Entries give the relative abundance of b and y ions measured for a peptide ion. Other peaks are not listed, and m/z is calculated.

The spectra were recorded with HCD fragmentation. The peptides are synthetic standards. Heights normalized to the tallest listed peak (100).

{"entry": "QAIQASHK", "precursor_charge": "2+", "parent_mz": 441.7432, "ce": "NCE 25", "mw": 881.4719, "MZ": [147.113,200.103,284.172,285.653,313.187,342.195,371.204,442.241,570.299,683.383,754.421], "y": [21,13,3,2,8,10,7,100,20,21,7], "assignment": ["y1","b2","y2","y5(2+)","b3","y6(2+)","y3","y4","y5","y6","y7"]}

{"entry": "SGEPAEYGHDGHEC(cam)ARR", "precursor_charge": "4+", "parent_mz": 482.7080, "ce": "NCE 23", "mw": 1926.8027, "MZ": [145.061,274.103,442.193,443.209,453.199,519.892,552.243,595.257,597.763,614.264,679.294,743.816,779.334,827.861], "y": [8,10,5,2,3,4,100,2,2,3,3,5,4,1], "assignment": ["b2","b3","b5","y7(2+)","y11(3+)","y13(3+)","y14(3+)","y15(3+)","y10(2+)","y16(3+)","y11(2+)","y12(2+)","y13(2+)","y14(2+)"]}

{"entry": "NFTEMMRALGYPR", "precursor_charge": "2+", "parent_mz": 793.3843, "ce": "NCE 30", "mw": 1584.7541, "MZ": [175.119,262.119,272.172,363.166,435.235,492.257,547.784,605.341,662.829,676.378,736.363,910.391,1094.512,1151.534,1314.597,1411.650], "y": [63,70,64,11,12,41,100,25,12,54,12,25,34,33,98,25], "assignment": ["y1","b2","y2","b3","y3","y4","y9(2+)","y5","y11(2+)","y6","y12(2+)","b7","b9","b10","b11","b12"]}

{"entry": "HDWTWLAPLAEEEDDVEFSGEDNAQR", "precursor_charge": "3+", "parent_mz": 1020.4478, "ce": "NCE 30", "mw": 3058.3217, "MZ": [175.119,253.093,303.178,374.215,488.258,504.240,603.284,726.299,732.327,789.349,839.383,876.381,910.421,970.393,1023.449,1152.492,1191.595], "y": [18,6,7,10,34,9,24,8,9,65,47,84,100,10,94,70,8], "assignment": ["y1","b2","y2","y3","y4","b8(2+)","y5","b5","y6","y7","b6","y8","b7","y17(2+)","y9","y10","b10"]}

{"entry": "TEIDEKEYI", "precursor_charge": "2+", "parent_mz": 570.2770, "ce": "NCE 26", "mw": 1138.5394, "MZ": [132.102,231.098,295.165,344.182,423.198,455.232,459.209,504.730,552.303,588.251,681.345,716.346,796.372,845.389,909.456,1008.452,1038.499], "y": [17,100,10,7,1,6,3,5,8,2,13,2,50,18,87,23,4], "assignment": ["y1","b2","y2","b3","b7(2+)","y7(2+)","b4","b8(2+)","y4","b5","y5","b6","y6","b7","y7","b8","y8"]}

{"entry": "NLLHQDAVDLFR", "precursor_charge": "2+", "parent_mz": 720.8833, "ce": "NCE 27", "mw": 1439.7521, "MZ": [175.119,228.134,322.187,341.218,435.271,478.277,550.298,550.778,606.336,607.320,649.367,663.862,720.404,792.400,835.431,891.468,963.489,1006.495,1100.548,1119.579,1213.632,1266.648], "y": [7,36,4,21,27,22,9,100,12,52,5,9,56,3,31,4,52,9,53,2,13,2], "assignment": ["y1","b2","y2","b3","y3","b4","y4","y9(2+)","b5","y10(2+)","y5","y11(2+)","y6","b7","y7","b8","y8","b9","y9","b10","y10","b11"]}

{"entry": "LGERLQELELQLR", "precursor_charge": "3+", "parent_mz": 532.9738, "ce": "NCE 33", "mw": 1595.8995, "MZ": [171.113,175.119,265.176,288.203,349.203,413.725,416.262,456.257,470.267,529.346,534.788,569.341,649.383,658.388,697.399,713.904,742.415,771.472,826.442,900.515,939.526,1028.573,1068.568], "y": [5,15,3,10,4,13,28,14,2,55,1,5,5,64,16,19,100,19,50,10,9,1,10], "assignment": ["b2","y1","y4(2+)","y2","b6(2+)","b7(2+)","y3","b4","b8(2+)","y4","b9(2+)","b5","y10(2+)","y5","b6","y11(2+)","y12(2+)","y6","b7","y7","b8","y8","b9"]}

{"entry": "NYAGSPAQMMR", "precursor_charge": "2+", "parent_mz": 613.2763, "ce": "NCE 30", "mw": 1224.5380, "MZ": [175.119,278.114,349.151,367.178,406.172,437.200,474.723,493.204,556.255,565.258,636.296,733.348,820.380,877.402,948.439,1111.502], "y": [7,42,30,9,1,2,68,4,10,6,13,60,24,78,100,5], "assignment": ["y1","b2","b3","y6(2+)","b4","y3","y9(2+)","b5","y10(2+)","y4","y5","y6","y7","y8","y9","y10"]}

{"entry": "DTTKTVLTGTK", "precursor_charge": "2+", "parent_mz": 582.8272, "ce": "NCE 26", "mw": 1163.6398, "MZ": [147.113,217.082,248.160,305.182,406.230,424.266,474.790,519.314,525.314,547.272,618.382,646.341,719.430,759.425,847.525,917.494,948.572,1018.542], "y": [34,16,10,24,20,19,70,19,81,15,24,7,100,10,33,5,25,9], "assignment": ["y1","b2","y2","y3","y4","y8(2+)","y9(2+)","y5","y10(2+)","b5","y6","b6","y7","b7","y8","b9","y9","b10"]}

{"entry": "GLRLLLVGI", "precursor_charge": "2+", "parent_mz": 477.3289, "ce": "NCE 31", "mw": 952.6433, "MZ": [132.102,171.113,189.123,277.195,288.192,327.214,333.737,440.298,553.382,666.466,765.535,822.556], "y": [29,6,62,1,7,7,2,3,24,100,79,42], "assignment": ["y1","b2","y2","b5(2+)","y3","b3","b6(2+)","b4","b5","b6","b7","b8"]}

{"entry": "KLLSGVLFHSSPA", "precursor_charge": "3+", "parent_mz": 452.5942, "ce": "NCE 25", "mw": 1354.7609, "MZ": [187.108,242.186,355.270,379.695,442.302,498.231,498.305,499.324,541.821,585.338,598.392,645.299,711.476,758.383,858.545], "y": [47,3,3,6,2,2,14,30,20,100,34,14,3,12,7], "assignment": ["y2","b2","b3","y7(2+)","b4","y5","b9(2+)","b5","b10(2+)","b11(2+)","b6","y6","b7","y7","b8"]}